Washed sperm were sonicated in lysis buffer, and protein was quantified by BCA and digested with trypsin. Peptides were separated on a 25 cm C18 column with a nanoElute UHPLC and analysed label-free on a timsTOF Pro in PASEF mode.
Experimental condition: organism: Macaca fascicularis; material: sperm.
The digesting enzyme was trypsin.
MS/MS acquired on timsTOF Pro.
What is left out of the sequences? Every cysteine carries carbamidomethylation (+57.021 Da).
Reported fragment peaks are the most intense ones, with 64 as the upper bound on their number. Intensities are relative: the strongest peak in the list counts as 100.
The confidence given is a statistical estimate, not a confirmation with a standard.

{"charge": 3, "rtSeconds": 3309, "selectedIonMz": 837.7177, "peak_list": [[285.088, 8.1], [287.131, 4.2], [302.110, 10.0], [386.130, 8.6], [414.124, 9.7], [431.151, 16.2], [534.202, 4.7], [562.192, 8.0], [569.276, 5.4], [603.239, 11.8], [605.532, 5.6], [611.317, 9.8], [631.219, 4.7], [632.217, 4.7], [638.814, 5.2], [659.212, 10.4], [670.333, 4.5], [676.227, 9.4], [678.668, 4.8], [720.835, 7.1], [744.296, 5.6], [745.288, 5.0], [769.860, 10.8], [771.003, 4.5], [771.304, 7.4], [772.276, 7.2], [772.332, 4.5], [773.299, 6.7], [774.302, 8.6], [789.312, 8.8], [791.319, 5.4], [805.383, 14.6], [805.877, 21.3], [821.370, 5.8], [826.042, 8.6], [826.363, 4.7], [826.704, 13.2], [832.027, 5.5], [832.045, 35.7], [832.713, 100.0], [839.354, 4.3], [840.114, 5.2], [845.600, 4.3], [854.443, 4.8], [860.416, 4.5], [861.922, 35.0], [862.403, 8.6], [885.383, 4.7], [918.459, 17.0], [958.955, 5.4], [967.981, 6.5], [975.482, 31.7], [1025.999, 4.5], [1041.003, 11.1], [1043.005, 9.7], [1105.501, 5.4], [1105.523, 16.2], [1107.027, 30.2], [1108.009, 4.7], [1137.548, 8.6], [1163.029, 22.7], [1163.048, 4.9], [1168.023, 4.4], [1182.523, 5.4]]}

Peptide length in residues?
Residues: 21.

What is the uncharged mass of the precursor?
2510.131 Da, where the mass equals 3 times (m/z − 1.00728).

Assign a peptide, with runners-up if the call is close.
WDEMNILATYHPADKDYGLMK
P(correct): 99%
Close rivals: none found

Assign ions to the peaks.
302.110 = b2+, 431.151 = b3+, 562.192 = b4+, 569.276 = y10++, 611.317 = y5+, 659.212 = b5-NH3+, 676.227 = b5+, 769.860 = y13++, 771.304 = b6-H2O+, 789.312 = b6+, 805.383 = y14++, 805.877 = y14++ isotope, 832.045 = p-NH3+++, 854.443 = y7+, 861.922 = y15++, 885.383 = b7-NH3+, 918.459 = y16++, 975.482 = y17++, 1041.003 = y18++, 1105.523 = y19++, 1137.548 = y10+, 1163.048 = y20++

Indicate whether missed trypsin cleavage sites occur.
1 missed, following K15.

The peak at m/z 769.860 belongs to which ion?
The peak at m/z 769.860 is the ion y13++, which here means the last 13 residues (TYHPADKDYGLMK), charge 2+.

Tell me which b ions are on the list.
b2, b3, b4, b5 and b6.

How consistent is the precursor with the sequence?
The expected m/z is 837.7276, making the error -11.8 ppm.